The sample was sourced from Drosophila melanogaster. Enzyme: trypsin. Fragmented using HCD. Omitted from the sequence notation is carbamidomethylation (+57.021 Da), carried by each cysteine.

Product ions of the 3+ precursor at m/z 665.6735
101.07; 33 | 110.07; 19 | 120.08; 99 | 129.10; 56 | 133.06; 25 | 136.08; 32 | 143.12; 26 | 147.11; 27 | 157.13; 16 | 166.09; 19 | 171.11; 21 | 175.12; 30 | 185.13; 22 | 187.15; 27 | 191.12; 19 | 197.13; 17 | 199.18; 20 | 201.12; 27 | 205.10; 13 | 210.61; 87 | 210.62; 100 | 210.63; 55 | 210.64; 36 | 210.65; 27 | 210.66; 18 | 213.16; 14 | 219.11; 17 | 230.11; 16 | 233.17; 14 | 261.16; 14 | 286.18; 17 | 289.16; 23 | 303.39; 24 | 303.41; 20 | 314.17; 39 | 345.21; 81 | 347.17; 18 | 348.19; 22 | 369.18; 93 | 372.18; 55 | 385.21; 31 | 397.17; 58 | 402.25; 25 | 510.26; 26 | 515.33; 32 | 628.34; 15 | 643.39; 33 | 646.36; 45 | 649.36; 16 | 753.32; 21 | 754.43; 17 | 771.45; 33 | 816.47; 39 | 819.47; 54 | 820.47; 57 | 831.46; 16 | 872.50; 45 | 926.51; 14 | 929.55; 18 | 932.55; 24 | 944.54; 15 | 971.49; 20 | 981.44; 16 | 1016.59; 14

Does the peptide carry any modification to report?
No modification to report.

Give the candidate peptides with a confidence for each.
1. FAQFGSDLDAATQQLLNR, 0.99

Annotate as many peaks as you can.
101.07 = immonium Q | 120.08 = immonium F | 175.12 = y1 | 191.12 = a2 | 219.11 = b2 | 289.16 = y2 | 347.17 = b3 | 402.25 = y3 | 515.33 = y4 | 643.39 = y5 | 753.32 = b7 | 754.43 = y6-NH3 | 771.45 = y6 | 872.50 = y7 | 926.51 = y8-NH3 | 981.44 = b9

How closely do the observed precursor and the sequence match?
With a calculated m/z of 665.6692, the error comes to +6.5 ppm.

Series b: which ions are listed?
b2, b3, b7 and b9.